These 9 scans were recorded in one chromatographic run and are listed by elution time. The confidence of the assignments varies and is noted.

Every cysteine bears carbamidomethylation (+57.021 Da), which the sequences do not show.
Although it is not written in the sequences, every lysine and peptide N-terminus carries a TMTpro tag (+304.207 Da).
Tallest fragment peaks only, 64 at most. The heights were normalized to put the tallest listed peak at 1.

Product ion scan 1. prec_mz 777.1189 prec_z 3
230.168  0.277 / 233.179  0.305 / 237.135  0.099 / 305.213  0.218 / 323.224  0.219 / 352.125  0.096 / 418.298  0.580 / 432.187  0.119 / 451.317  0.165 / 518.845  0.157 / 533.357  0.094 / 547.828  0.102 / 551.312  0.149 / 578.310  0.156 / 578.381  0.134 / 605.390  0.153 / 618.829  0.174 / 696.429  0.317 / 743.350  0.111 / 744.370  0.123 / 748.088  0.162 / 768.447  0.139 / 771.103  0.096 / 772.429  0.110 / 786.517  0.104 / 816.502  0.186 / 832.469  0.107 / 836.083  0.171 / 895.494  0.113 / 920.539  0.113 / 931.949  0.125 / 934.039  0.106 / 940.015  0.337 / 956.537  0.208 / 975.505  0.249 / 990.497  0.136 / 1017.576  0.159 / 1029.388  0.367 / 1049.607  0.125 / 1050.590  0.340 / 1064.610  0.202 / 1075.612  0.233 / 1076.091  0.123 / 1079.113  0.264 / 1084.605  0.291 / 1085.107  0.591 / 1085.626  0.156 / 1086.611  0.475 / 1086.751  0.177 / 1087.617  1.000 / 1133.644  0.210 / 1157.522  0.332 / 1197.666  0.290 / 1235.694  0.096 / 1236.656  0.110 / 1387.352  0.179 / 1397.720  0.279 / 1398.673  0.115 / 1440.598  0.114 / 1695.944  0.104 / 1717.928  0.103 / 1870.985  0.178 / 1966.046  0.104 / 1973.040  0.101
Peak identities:
- 305.213: whole tag
- 418.298: b1
- 451.317: y1
- 618.829: y11²⁺
- 696.429: b11²⁺
- 768.447: b13²⁺
- 771.103: prec-H2O³⁺
- 772.429: y14²⁺
- 786.517: b4
- 832.469: b14²⁺
- 895.494: b16-H2O²⁺
- 940.015: b17²⁺
- 956.537: y17²⁺
- 1236.656: y11
Possible sequences: {"LPSR(me2)PPLPGSGGSQSGAK": "40%"}

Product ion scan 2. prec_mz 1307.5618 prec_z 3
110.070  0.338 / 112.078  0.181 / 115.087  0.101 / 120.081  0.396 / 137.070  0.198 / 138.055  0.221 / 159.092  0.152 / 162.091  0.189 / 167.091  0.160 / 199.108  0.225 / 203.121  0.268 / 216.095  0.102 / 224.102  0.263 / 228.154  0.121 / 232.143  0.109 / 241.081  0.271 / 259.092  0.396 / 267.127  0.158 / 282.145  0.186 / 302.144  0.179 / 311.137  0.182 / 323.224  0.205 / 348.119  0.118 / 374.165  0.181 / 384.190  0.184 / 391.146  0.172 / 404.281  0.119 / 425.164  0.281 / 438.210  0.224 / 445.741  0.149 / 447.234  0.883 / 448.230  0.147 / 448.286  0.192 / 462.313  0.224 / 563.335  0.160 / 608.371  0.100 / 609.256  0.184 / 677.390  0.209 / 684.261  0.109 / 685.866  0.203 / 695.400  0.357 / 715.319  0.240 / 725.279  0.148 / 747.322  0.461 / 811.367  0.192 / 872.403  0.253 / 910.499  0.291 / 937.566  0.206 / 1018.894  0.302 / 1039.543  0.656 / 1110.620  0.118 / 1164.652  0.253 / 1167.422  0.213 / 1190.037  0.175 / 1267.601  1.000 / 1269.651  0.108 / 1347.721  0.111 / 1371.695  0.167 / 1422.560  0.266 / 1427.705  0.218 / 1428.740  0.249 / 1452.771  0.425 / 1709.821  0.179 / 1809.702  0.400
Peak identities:
- 120.081: immonium F
- 232.143: y2
- 282.145: internal-PSP
- 302.144: y3-NH3
- 404.281: b1
- 447.234: y5
- 608.371: b3
- 677.390: b4-H2O
- 695.400: b4
- 910.499: b6
- 1039.543: b7
- 1269.651: b9
- 1422.560: y14
- 1427.705: b11
- 1809.702: y17
Possible sequences: {"VGFSQSEMVTGEGSPSPEEEEEEEEEGSGEGASGR as its M+1 isotope": "90%"}
Theoretical neutral mass: 3918.6670 Da | Matched intensity: 29% | Protein's organism: Homo sapiens | Order taken from the database: G2-F3, Q5-S6, M8-V9, T10-G11, E12-E18, E22-E30, G31-S33, G34-R35

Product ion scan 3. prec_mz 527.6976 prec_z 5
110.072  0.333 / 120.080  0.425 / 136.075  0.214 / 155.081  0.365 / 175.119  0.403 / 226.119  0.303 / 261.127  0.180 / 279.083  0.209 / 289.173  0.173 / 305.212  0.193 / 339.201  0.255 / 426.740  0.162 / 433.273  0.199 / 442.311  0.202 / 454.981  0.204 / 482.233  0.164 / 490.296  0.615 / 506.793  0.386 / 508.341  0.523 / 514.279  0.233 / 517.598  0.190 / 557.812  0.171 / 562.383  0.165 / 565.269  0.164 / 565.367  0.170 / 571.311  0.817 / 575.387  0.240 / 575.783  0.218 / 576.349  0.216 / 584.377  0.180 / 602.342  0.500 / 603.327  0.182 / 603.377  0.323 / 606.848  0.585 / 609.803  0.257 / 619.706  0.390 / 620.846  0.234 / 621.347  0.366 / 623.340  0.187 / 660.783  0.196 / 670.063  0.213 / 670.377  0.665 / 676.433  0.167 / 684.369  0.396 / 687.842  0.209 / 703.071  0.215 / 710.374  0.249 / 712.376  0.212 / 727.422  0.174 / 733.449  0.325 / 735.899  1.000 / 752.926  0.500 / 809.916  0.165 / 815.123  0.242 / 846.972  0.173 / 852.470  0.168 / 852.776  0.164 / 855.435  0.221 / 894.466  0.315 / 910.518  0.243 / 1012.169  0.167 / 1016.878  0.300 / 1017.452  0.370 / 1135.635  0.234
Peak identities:
- 226.119: internal-PGA
- 305.212: whole tag
- 339.201: internal-LPGA
- 506.793: b3²⁺
- 508.341: y2
- 571.311: b4²⁺
- 620.846: b5²⁺
- 621.347: b5²⁺ isotope
- 670.377: b6²⁺
- 733.449: y5
- 735.899: b7²⁺
- 894.466: b10²⁺
Possible sequences: {"KDCEVVMM(ox)IGLPGAGK as its M+1 isotope": "95%"}
Theoretical neutral mass: 2632.4572 Da | Matched intensity: 29% | Protein's organism: Homo sapiens | Order taken from the database: K1-C3, M8-G10, P12-A14, G15-K16

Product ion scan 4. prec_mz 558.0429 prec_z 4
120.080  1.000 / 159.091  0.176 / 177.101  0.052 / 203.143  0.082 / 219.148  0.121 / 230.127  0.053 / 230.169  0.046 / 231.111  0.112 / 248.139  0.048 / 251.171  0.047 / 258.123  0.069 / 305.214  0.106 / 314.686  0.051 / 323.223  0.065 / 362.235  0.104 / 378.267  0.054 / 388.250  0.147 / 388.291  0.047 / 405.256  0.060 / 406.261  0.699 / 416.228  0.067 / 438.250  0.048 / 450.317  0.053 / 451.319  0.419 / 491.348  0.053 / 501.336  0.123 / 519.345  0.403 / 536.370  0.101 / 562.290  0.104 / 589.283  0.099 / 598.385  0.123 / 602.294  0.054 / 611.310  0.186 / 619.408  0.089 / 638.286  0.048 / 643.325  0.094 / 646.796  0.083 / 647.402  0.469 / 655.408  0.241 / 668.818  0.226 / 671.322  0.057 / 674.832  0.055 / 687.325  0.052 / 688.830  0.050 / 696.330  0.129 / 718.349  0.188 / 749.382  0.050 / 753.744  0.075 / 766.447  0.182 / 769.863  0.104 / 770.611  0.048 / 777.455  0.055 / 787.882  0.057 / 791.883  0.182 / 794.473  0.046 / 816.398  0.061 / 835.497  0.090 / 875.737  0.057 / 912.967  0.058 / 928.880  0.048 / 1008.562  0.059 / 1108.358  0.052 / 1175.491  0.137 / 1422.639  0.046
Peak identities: nothing assigned
Possible sequences: unknown

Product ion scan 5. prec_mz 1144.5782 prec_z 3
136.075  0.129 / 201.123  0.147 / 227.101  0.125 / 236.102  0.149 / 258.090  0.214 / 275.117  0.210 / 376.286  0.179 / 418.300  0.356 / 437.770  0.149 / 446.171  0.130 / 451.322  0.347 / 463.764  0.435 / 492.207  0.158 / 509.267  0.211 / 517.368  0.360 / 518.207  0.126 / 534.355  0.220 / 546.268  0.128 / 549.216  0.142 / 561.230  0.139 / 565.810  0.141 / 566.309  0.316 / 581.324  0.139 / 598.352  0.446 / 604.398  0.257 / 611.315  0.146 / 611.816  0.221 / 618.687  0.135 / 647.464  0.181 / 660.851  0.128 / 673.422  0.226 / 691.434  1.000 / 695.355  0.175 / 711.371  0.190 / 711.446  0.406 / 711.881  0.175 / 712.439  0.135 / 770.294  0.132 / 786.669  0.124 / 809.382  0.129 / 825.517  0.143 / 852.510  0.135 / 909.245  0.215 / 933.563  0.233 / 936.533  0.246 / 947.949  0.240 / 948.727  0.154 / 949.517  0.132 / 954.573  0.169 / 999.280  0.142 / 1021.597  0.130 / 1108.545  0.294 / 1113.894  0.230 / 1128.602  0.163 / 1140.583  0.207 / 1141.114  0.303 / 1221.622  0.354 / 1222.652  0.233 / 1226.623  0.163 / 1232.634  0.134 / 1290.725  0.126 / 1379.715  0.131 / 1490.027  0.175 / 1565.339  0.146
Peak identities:
- 136.075: immonium Y
- 418.300: b1
- 451.322: y1
- 517.368: b2
- 534.355: y2-CH4SO
- 546.268: internal-ERIM(ox)
- 581.324: y2-NH3
- 598.352: y2
- 604.398: b3
- 673.422: b4-H2O
- 691.434: b4
- 711.446: y3
- 1108.545: b7
- 1221.622: b8
Possible sequences: {"LVSSPCCIVTSTYGWTAN(deam)MERIM(ox)K as its M+2 isotope": "75%", "LVSSPCCIVTSTYGWTANMERIM(ox)K as its M+3 isotope": "10%"}
Protein's organism: Homo sapiens

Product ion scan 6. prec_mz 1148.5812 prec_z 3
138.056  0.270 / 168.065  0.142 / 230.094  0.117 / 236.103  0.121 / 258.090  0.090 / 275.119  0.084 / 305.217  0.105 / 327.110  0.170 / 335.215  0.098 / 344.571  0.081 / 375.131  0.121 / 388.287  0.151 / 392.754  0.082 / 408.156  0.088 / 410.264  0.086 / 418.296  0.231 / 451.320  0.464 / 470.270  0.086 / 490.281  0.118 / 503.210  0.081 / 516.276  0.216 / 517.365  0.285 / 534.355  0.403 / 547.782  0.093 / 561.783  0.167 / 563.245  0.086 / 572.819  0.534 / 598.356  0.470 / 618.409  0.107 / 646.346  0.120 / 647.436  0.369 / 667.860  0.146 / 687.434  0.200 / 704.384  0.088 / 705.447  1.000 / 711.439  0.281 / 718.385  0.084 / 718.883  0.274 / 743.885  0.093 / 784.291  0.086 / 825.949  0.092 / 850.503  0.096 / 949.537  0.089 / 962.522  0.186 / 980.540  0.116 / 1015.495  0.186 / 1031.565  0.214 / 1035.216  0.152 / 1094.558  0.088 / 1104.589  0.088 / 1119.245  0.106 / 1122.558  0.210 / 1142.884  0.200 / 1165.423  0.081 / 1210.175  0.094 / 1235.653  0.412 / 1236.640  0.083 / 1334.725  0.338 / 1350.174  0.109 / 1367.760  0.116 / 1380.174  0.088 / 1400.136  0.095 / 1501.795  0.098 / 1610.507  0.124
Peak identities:
- 230.094: internal-PC-CO
- 258.090: internal-PC
- 305.217: whole tag
- 418.296: b1
- 451.320: y1
- 490.281: y5-NH3²⁺
- 517.365: b2
- 534.355: y2-CH4SO
- 598.356: y2
- 618.409: b3
- 647.436: y3-CH4SO
- 687.434: b4-H2O
- 705.447: b4
- 711.439: y3
- 850.503: y4-NH3
- 962.522: b6
- 1094.558: a7
- 1122.558: b7
- 1235.653: b8
- 1334.725: b9
Possible sequences: {"LVTSPCCIVTSTYGWTAN(deam)MERIM(ox)K": "75%", "LVTSPCCIVTSTYGWTANMERIM(ox)K as its M+1 isotope": "15%"}
Protein's organism: Homo sapiens

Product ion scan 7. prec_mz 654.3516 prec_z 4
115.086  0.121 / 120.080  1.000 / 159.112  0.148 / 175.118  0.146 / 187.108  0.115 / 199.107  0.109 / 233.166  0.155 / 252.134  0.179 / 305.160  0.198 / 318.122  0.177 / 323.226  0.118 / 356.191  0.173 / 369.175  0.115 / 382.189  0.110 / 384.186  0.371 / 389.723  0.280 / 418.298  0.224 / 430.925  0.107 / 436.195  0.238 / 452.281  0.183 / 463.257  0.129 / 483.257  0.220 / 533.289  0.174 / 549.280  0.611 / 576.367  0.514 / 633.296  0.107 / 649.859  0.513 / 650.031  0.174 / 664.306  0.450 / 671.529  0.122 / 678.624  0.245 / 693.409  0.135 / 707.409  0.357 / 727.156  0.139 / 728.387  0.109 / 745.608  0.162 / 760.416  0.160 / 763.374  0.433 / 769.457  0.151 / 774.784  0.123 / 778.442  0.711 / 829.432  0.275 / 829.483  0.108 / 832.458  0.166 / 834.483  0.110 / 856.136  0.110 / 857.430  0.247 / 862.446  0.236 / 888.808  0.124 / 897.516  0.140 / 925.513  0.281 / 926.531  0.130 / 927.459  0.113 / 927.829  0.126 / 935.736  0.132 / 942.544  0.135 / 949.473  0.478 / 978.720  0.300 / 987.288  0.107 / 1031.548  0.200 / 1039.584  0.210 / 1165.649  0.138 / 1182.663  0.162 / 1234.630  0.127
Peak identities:
- 120.080: immonium F
- 159.112: internal-VS-CO
- 175.118: y1
- 187.108: internal-VS
- 199.107: internal-PT
- 318.122: y2-NH3
- 382.189: y6²⁺
- 418.298: b1
- 436.195: y3
- 549.280: y4
- 576.367: b3
- 664.306: y5
- 707.409: b4
- 763.374: y6
- 778.442: b5
- 832.458: b13²⁺
- 862.446: y7
- 897.516: a6
- 925.513: b6
- 949.473: y8
Possible sequences: {"LTGMAFRVPTAN(deam)VSVVDLTCR as its M+2 isotope": "90%"}
Theoretical neutral mass: 2611.3787 Da | Matched intensity: 47% | Protein's organism: Homo sapiens | Order taken from the database: T2-G3, R7-V13, T19-C20

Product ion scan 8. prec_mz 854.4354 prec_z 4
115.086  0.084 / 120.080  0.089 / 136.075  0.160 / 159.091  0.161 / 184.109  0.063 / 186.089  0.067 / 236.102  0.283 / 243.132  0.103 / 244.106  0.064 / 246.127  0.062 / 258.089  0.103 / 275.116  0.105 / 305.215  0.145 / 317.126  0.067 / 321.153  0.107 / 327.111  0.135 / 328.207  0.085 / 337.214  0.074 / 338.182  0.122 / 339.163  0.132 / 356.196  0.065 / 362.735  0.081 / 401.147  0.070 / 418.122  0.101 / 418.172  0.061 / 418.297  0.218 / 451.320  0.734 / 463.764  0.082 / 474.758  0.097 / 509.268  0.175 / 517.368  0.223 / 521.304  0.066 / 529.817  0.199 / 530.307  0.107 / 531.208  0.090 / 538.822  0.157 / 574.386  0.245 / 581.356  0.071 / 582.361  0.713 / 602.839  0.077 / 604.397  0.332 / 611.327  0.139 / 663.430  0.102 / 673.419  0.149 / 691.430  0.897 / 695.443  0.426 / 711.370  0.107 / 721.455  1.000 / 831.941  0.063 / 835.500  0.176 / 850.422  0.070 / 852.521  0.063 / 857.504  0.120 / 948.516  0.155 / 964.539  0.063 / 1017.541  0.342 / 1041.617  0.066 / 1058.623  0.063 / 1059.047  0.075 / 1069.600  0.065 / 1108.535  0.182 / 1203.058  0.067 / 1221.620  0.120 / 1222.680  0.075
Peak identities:
- 136.075: immonium Y
- 159.091: immonium W
- 244.106: internal-GW
- 258.089: internal-PC
- 305.215: whole tag
- 418.122: internal-PCC
- 418.297: b1
- 451.320: y1
- 517.368: b2
- 531.208: internal-PCCI
- 582.361: y2
- 604.397: b3
- 673.419: b4-H2O
- 691.430: b4
- 695.443: y3
- 948.516: b6
- 1108.535: b7
- 1221.620: b8
Possible sequences: {"LVSSPCCIVTSTYGWTAN(deam)MERIMK as its M+1 isotope": "85%", "LVSSPCCIVTSTYGWTANMERIMK as its M+2 isotope": "5%"}
Theoretical neutral mass: 3412.7149 Da | Matched intensity: 46% | Protein's organism: Homo sapiens | Order taken from the database: P5-C6, V9-R21

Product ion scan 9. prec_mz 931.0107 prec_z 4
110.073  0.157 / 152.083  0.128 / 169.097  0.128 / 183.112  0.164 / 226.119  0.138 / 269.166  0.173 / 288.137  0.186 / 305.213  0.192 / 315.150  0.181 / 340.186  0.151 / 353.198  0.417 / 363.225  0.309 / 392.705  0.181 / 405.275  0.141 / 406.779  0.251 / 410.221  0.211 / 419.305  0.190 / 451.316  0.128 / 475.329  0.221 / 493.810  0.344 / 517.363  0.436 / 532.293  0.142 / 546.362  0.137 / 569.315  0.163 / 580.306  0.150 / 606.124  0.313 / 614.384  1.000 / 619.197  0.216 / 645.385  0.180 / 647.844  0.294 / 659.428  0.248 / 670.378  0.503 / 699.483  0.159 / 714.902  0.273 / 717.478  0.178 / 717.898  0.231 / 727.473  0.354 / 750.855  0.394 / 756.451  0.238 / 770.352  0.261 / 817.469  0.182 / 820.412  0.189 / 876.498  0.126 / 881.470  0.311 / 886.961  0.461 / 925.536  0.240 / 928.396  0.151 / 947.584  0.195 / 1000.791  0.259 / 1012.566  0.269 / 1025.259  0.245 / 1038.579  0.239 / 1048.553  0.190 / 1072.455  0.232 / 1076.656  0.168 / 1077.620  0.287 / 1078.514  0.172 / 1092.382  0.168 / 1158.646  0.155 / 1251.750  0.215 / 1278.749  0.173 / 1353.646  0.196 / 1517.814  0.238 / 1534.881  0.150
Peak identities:
- 305.213: whole tag
- 451.316: y1
- 517.363: b2
- 614.384: y2
- 717.478: b4
- 727.473: y3
- 1077.620: b7
Possible sequences: {"VLLSICSLLCDPN(deam)PDDPLVPEIARIYK as its M+1 isotope": "50%"}

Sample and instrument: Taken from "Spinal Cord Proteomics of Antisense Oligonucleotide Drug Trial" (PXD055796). Derived from Homo sapiens. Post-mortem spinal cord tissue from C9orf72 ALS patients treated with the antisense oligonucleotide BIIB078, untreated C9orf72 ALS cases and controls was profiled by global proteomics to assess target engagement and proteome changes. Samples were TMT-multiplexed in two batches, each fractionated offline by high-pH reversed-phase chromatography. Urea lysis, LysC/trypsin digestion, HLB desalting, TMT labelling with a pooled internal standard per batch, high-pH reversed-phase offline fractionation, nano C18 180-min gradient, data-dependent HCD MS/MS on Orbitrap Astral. Sample conditions: run type: fraction series; material: spinal cord tissue; extract: high-pH reversed-phase peptide fraction; fraction: 24. The enzyme used for digestion was trypsin. Instrument and fragmentation method: Orbitrap Astral, HCD.